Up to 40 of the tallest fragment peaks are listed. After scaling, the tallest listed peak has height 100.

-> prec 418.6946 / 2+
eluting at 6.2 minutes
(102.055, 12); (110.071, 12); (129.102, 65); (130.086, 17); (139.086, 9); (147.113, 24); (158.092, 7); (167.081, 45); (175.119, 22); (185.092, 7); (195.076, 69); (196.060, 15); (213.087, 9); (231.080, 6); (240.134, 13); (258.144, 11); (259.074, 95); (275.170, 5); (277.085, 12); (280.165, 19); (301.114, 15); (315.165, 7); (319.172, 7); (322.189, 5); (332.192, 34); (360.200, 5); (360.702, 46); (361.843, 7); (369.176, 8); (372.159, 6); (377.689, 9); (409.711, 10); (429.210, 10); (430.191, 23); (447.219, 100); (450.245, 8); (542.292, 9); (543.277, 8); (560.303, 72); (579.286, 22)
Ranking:
  M[+15.9949]ELDGQK - 0.50
  M[+15.9949]EIDGQK - 0.50
Measured neutral mass: 835.375 Da
Peak annotations for the leading candidate: y4 = 447.22; b2-H2O = 259.07; y5 = 560.30; y1-H2O = 129.10; y3 = 332.19; y1 = 147.11; y4-NH3 = 430.19; y1-NH3 = 130.09; int. DGQ = 301.11; b2 = 277.09; imm. E = 102.06; y2-NH3 = 258.14; y4-H2O = 429.21; b2-CH4SO = 213.09; y5-H2O = 542.29; y5-NH3 = 543.28; y3-NH3 = 315.17; b3-H2O = 372.16; y2 = 275.17

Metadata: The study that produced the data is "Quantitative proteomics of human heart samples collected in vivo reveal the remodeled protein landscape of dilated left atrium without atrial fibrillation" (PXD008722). Derived from Homo sapiens. Sample details: material: right atrium biopsy; clinical group: mitral valve regurgitation; fraction: 5. The sample was digested using trypsin. Spectra were recorded on Q Exactive using HCD fragmentation.